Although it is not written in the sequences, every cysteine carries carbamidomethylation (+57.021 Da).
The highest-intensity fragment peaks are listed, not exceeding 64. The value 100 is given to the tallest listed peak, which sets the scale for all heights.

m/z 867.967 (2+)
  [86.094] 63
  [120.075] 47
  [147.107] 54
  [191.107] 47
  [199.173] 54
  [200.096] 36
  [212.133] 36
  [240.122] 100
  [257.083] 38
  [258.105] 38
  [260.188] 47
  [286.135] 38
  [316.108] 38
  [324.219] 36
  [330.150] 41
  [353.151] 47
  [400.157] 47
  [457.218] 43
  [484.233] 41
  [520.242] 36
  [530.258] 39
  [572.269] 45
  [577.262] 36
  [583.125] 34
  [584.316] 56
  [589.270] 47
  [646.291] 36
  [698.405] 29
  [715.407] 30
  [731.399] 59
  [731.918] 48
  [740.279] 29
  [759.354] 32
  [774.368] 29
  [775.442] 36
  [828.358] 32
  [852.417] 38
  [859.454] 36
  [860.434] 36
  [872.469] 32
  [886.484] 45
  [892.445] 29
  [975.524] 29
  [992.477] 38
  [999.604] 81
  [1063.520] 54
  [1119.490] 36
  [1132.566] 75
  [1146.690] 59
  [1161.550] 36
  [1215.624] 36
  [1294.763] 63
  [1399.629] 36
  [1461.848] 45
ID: WSPAFFGVKPNMIIK
P(correct): 0.55
Could also be: none close
Observed mass: 1733.919 Da
What each peak is: 715.407 is y6 | 999.604 is y9 | 1146.690 is y10 | 1461.848 is y13 | 589.270 is b5 | 892.445 is b8 | 698.405 is y6-NH3 | 859.454 is precursor-NH3++ | 86.094 is immonium L/I

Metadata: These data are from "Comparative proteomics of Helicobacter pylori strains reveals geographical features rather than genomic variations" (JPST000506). Sample details: organism: Helicobacter pylori. The digestion used trypsin.